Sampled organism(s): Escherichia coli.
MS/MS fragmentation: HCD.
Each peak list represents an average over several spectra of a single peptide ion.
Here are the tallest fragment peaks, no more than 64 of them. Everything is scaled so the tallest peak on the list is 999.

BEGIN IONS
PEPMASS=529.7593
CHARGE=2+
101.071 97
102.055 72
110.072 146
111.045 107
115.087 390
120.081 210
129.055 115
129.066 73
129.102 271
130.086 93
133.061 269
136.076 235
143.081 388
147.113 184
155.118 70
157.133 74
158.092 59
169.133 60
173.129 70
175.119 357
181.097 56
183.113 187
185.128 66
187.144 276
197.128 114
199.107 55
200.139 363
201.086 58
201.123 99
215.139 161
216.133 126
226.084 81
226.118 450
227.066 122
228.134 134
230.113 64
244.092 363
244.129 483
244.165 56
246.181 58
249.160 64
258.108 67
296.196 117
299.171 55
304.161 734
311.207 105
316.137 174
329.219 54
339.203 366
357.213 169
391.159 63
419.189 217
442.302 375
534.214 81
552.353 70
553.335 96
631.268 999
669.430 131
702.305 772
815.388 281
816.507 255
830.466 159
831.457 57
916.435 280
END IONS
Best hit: [Carbamyl]-VTIAPDDER - 0.99
Elemental formula: C43H71N13O18 | Order taken from the database: none
Peak labels:
mz,ion
631.268,y5
702.305,y6
304.161,y2
244.129,b2
226.118,b2-H2O
115.087,a1
143.081,b1
339.203,b3-H2O
175.119,y1
815.388,y7
916.435,y8
187.144,TI-CO internal
419.189,y3
316.137,y5++
357.213,b3
215.139,TI internal
216.133,a2
197.128,TI-H2O internal
534.214,y4
157.133,IA-CO internal
102.055,immonium E
185.128,IA internal
158.092,y1-NH3
329.219,a3